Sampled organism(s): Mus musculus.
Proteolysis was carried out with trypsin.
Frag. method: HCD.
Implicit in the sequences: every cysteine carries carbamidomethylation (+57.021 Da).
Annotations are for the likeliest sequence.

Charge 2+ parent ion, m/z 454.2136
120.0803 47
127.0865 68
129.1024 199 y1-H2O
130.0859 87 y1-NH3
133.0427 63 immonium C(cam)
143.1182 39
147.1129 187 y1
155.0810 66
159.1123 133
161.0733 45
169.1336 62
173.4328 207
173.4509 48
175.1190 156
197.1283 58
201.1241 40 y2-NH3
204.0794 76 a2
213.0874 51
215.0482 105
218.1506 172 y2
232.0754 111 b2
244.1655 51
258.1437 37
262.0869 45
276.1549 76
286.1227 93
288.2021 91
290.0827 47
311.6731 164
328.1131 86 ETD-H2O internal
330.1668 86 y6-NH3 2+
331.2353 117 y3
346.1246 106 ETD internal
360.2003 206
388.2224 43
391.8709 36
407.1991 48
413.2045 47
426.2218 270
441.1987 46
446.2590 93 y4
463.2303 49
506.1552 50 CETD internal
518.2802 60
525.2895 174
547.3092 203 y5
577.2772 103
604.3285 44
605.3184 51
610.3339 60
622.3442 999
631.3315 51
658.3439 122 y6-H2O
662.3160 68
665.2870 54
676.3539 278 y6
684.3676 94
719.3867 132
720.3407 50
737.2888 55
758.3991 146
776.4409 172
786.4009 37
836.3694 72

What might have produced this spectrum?
* ACETDLAK: 99%
Probably mixed in: MGPPVGGHR (2+, m/z 454.23): 175.1190 (y1), 286.1227 (b3), 426.2218 (y4), 525.2895 (y5), 622.3442 (y6)